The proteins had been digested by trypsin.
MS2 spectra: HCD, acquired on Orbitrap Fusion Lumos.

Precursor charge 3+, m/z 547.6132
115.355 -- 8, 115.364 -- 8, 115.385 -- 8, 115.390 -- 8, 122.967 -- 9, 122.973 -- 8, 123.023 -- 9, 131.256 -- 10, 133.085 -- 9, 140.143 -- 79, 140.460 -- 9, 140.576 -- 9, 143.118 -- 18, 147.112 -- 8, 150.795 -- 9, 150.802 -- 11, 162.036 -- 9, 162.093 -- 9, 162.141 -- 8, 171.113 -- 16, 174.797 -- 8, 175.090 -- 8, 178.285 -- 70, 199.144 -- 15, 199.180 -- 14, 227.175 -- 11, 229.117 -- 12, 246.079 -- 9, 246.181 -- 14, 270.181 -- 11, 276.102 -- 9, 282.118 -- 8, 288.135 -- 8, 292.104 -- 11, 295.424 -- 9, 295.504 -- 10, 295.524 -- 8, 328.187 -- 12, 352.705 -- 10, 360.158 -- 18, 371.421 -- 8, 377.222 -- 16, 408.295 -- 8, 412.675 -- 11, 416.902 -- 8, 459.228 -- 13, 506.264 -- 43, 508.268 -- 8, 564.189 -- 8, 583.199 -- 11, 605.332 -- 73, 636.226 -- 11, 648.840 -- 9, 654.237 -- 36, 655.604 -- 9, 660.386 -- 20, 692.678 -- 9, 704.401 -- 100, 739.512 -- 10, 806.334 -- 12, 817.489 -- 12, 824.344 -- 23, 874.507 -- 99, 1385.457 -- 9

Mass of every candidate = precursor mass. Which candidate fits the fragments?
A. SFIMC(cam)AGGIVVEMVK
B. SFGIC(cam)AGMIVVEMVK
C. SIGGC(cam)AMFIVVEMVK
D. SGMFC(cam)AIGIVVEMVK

D

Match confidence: secure, 99%
Peak assignments: y6 = 704.40, y8 = 874.51, y5 = 605.33, y4 = 506.26, b6 = 654.24, b8 = 824.34, int. VEM = 360.16, int. IG-CO = 143.12, y3 = 377.22, int. IG = 171.11, int. VV = 199.14, y2 = 246.18, int. VVEM = 459.23, int. VE = 229.12, y7 = 817.49, b8-H2O = 806.33, int. VVE = 328.19, b5 = 583.20, int. GIV = 270.18, b6-H2O = 636.23, y6^2+ = 352.71, b3 = 276.10, y1 = 147.11